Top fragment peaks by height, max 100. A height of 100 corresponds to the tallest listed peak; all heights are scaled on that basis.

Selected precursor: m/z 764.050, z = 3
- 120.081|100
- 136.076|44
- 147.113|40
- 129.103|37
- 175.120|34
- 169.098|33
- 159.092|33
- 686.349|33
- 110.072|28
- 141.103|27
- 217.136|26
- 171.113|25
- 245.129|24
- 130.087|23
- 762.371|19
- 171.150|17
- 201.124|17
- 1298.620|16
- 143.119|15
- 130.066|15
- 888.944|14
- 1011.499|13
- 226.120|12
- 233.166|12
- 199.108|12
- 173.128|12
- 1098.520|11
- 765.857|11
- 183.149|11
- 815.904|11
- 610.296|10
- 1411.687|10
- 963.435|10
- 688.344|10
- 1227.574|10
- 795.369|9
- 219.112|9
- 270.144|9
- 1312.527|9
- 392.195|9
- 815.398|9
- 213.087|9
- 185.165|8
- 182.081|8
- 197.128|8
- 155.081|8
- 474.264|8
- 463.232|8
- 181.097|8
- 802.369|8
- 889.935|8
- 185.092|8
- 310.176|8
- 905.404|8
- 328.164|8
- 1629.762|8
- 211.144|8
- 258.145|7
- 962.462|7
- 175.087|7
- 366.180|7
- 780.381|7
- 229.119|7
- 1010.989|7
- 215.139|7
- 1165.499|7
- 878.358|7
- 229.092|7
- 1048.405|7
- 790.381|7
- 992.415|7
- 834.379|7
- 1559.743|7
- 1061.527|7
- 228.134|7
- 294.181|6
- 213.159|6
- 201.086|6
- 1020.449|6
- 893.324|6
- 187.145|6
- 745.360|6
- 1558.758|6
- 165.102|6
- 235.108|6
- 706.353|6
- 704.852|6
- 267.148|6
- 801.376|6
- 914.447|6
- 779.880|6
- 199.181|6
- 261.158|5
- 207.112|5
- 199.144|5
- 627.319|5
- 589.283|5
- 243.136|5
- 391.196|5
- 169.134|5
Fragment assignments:
  147.113 y1 +K
  795.369 y6
  1098.520 y8 +FR
  1227.574 y9 +E
  1298.620 y10 +A
  1411.687 y11 +L
  706.353 y11^2
  1558.758 y12 +F
  779.880 y12^2
  815.398 y13^2 +A
  888.944 y14^2 +F
  962.462 y15^2 +F
  1010.989 y16^2 +P
  1061.527 y17^2 +T
  169.098 b2 +AP
  270.144 b3 +T
  129.103 y1-H2O
  130.087 y1-NH3
  258.145 y2-H2O
  130.066 y2-NH3^2
  141.103 a2
  366.180 int(FFA)
  392.195 int(PFF)
  463.232 int(PFFA)
  610.296 int(PFFAF)
  120.081 immonium F
  136.076 immonium Y
  780.381 y12^2 iso1
  815.904 y13^2 iso1
  1011.499 y16^2 iso1
Peptide candidates:
  APTPFFAFLAEFRPQYMEK [firm]
Calculated monoisotopic mass: 2289.1292 Da
Backbone bonds with an ion: 12 of 18
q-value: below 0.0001
Neutral mass: 2289.128 Da

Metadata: enzyme=trypsin. Fragmentation by HCD.